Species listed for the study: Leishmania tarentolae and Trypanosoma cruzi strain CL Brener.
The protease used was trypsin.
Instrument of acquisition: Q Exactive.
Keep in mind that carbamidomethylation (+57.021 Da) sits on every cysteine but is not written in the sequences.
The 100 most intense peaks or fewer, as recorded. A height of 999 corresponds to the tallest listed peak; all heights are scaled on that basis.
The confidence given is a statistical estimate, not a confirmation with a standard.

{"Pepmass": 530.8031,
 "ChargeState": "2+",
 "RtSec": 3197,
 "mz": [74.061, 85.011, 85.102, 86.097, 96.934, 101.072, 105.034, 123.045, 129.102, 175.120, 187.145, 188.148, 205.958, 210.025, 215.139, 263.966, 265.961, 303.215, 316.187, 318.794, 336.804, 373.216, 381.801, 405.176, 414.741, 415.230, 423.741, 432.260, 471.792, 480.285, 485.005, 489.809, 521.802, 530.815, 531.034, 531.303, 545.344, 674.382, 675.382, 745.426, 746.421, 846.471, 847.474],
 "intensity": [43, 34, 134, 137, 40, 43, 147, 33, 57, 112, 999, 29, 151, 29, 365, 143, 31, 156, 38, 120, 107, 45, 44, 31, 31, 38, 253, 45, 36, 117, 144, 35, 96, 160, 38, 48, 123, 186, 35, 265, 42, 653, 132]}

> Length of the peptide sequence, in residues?
The peptide is 9 residues long.

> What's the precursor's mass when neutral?
(m/z − 1.00728) × 2 = 1059.592 Da.

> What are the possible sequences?
TLTAELEKR
Match probability: 0.99
Alternatives: -

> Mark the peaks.
74.061	a1
86.097	immonium L/I
175.120	y1
187.145	a2
188.148	a2 iso1
215.139	b2
303.215	y2
316.187	b3
373.216	y6++
414.741	y7-H2O++
415.230	y3-NH3
423.741	y7++
432.260	y3
480.285	y8++
521.802	precursor-H2O++
545.344	y4
674.382	y5
675.382	y5 iso1
745.426	y6
846.471	y7
847.474	y7 iso1